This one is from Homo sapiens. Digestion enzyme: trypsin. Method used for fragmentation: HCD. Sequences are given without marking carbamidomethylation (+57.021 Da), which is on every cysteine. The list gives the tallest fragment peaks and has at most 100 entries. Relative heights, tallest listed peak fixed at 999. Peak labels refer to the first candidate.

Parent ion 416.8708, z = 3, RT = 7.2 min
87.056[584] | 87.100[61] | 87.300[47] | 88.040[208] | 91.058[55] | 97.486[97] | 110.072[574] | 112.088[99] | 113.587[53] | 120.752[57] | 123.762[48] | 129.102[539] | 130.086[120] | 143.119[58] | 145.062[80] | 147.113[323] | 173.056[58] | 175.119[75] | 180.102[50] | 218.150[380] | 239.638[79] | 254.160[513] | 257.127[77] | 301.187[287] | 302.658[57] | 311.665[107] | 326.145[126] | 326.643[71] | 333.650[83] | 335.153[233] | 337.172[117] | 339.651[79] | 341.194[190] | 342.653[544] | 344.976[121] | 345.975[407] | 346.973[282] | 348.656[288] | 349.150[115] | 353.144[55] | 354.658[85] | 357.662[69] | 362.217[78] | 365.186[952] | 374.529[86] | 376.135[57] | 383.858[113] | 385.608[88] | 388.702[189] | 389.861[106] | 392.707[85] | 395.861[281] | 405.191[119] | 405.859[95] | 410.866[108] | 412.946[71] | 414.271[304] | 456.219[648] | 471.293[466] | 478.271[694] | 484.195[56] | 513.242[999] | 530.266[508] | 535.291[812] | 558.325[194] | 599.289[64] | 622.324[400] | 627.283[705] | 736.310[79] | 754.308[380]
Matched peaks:
ion	m/z
y1	147.113
y2	218.150
y3	365.186
y4	478.271
y4²⁺	239.638
y5	535.291
y6	622.324
y6²⁺	311.665
b2	254.160
b3	341.194
b4	456.219
b5	513.242
b5²⁺	257.127
b6	627.283
b7²⁺	357.662
y1-H2O	129.102
y1-NH3	130.086
y3-CH4SO	301.187
y4-CH4SO	414.271
y5-CH4SO	471.293
y6-CH4SO	558.325
y6-H2O²⁺	302.658
b7-H2O²⁺	348.656
b7-NH3²⁺	349.150
b8-NH3	754.308
a6	599.289
precursor-H2O³⁺	410.866
int. SG	145.062
int. DG	173.056
N immonium	87.056
D immonium	88.040
R-NH3 immonium	112.088
Peptide: RPSDGNSGLM(ox)AK
Estimated probability: 0.99
Modified residues: oxidation on M10 | Molecular formula: C49H85N17O19S | Bond coverage: 10 of 11 | Protein match: AT-rich interactive domain-containing protein 4A (ARID4A, P29374)